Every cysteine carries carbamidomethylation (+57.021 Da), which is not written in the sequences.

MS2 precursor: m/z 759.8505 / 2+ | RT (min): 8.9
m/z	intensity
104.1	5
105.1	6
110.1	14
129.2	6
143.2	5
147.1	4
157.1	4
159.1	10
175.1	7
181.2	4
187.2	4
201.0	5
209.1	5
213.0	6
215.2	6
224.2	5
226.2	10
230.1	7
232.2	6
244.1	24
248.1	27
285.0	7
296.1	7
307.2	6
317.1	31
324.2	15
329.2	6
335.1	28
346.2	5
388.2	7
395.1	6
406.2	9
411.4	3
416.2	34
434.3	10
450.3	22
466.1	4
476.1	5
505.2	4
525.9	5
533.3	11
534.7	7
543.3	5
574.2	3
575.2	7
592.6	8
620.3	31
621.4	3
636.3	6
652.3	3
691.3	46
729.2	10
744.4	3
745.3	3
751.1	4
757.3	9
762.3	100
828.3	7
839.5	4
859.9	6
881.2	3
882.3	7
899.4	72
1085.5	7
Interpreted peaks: 175.1 [y1+ +R]; 232.2 [y2+ +G]; 533.3 [y5+ +GLM]; 620.3 [y6+ +S]; 691.3 [y7+ +A]; 762.3 [y8+ +A]; 899.4 [y9+ +H]; 1085.5 [y10+ +W]; 543.3 [y10++]; 636.3 [y12++ +SV]; 248.1 [b2+ +SC]; 335.1 [b3+ +S]; 434.3 [b4+ +V]; 757.3 [b6+ +WH]; 828.3 [b7+ +A]; 157.1 [y1-H2O+]; 215.2 [y2-NH3+]; 744.4 [y8-H2O+]; 745.3 [y8-NH3+]; 230.1 [b2-H2O+]; 317.1 [b3-H2O+]; 416.2 [b4-H2O+]; 307.2 [a3+]; 406.2 [a4+]; 729.2 [a6+]; 450.3 [y9++ or b8++]; 104.1 [imm(M)]; 110.1 [imm(H)]; 159.1 [imm(W)]; 621.4 [y6+ 13C]
Possible identities: {"SCSVWHAASGLMGR": "99%"}
Formula: C63H99N21O19S2; Calculated monoisotopic mass: 1517.6868 Da; Matched intensity: 72%; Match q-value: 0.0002; Precursor neutral mass: 1517.686 Da; Order not fixed by the main ion series: S1-C2, G10-M12

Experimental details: Proteins were subjected to digestion with trypsin. Run on Orbitrap Fusion Lumos. Low-resolution MS/MS; allow 0.5 m/z on fragment masses.